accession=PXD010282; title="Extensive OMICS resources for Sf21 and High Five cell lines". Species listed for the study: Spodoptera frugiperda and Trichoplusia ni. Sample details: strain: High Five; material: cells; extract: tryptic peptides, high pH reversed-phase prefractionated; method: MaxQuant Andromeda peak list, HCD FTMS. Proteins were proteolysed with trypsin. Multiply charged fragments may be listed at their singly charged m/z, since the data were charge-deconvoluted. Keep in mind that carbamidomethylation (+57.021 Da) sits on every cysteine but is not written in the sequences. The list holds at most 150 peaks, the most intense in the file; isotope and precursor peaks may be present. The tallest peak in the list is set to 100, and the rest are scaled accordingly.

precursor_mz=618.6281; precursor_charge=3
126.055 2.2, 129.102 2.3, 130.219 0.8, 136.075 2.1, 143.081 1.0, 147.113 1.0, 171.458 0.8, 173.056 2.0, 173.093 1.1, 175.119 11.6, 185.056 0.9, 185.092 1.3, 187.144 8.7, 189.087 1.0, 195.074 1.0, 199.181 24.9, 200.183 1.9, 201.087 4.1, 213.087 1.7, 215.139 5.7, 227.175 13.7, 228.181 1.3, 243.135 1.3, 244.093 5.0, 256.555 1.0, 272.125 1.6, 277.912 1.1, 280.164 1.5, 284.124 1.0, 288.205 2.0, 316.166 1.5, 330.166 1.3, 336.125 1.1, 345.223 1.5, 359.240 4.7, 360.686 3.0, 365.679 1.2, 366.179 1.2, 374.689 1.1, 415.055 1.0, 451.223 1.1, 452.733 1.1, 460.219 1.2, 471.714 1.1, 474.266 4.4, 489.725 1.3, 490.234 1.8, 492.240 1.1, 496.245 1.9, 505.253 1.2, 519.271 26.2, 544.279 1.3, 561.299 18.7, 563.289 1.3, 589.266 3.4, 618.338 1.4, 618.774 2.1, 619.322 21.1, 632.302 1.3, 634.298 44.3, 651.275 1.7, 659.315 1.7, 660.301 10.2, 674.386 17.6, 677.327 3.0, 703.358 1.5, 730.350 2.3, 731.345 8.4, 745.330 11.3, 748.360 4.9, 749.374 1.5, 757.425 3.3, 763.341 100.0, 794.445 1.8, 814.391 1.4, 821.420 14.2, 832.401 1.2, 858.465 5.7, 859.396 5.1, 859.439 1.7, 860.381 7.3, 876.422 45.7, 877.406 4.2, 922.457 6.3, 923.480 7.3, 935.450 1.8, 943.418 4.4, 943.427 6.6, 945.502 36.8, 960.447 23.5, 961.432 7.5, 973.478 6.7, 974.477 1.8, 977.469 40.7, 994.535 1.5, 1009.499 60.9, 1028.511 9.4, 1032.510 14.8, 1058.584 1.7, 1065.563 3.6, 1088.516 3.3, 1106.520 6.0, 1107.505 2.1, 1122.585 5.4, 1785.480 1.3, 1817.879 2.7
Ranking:
  QGKYEAAETLEDCALR [0.99]
Mods: only the fixed ones
Chemical formula: C77H124N22O29S
Precursor mass error: -0.0 ppm
Share of listed intensity explained: 53%
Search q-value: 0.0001
Precursor neutral mass: 1852.862 Da
Peaks accounted for: 175.119 is y1 | 288.205 is y2 | 359.240 is y3 | 519.271 is y4 | 634.298 is y5 | 763.341 is y6 | 876.422 is y7 | 977.469 is y8 | 1106.520 is y9 | 677.327 is b6 | 748.360 is b7 | 374.689 is b7++ | 877.406 is b8 | 489.725 is b9++ | 745.330 is y6-H2O | 1088.516 is y9-H2O | 460.219 is b4-NH3 | 589.266 is b5-NH3 | 659.315 is b6-H2O | 660.301 is b6-NH3 | 330.166 is b6-H2O++ | 730.350 is b7-H2O | 731.345 is b7-NH3 | 365.679 is b7-H2O++ | 366.179 is b7-NH3++ | 859.396 is b8-H2O | 860.381 is b8-NH3 | 960.447 is b9-H2O | 961.432 is b9-NH3 | 143.081 is internal AA | 173.093 is internal EA-CO | 187.144 is internal TL-CO | 201.087 is internal EA | 215.139 is internal TL | 243.135 is internal LE | 272.125 is internal EAA | 136.075 is immonium Y